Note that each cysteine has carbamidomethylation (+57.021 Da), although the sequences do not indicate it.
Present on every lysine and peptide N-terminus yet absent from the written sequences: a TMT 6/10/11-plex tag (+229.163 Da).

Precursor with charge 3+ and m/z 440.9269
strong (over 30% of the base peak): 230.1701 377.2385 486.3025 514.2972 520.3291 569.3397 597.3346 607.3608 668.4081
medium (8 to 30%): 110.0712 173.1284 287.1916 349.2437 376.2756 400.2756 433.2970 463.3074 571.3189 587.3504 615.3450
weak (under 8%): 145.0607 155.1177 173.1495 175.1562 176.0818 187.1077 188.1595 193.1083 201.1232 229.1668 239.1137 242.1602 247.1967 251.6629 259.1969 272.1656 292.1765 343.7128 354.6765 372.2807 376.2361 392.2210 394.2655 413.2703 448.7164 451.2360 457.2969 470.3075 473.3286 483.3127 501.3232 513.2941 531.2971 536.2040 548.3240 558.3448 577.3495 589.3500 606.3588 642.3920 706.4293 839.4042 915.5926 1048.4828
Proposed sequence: FHTVSGSK
Confidence: 99%
Close rivals: -
Chemical formula: C54[13C]8H99N13[15N]2O16
Calculated monoisotopic mass: 1319.7603 Da
Protein: Heterogeneous nuclear ribonucleoprotein A/B (Hnrnpab, Q99020)
Position in protein: 221-228
Precursor neutral mass: 1319.759 Da
Annotated peaks: {"110.0712": "imm H", "145.0607": "internal SG", "173.1284": "internal TV-CO", "187.1077": "internal VS", "201.1232": "internal TV", "230.1701": "cleaved tag", "239.1137": "internal HT", "251.6629": "y3-H2O 2+", "349.2437": "a1", "376.2756": "y1", "377.2385": "b1", "392.2210": "b5-H2O 2+", "463.3074": "y2", "486.3025": "a2", "514.2972": "b2", "520.3291": "y3", "587.3504": "a3", "589.3500": "y4-H2O", "597.3346": "b3-H2O", "607.3608": "y4", "615.3450": "b3", "706.4293": "y5"}

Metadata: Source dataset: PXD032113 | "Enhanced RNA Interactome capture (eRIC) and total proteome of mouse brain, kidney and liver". The sample was taken from Mus musculus. Organ cryosections UV-crosslinked (254 nm) or not, lysed, poly(A) RNPs captured on LNA2.T beads and RNase-eluted; SP3 digestion, TMT10plex labelling, high-pH fractionation; nano-LC C18 on Orbitrap Fusion Lumos, positive DDA. Sample details: strain: C57BL/6J; genotype: wild type. The digest was prepared with trypsin. The peptides were measured on Orbitrap Fusion Lumos.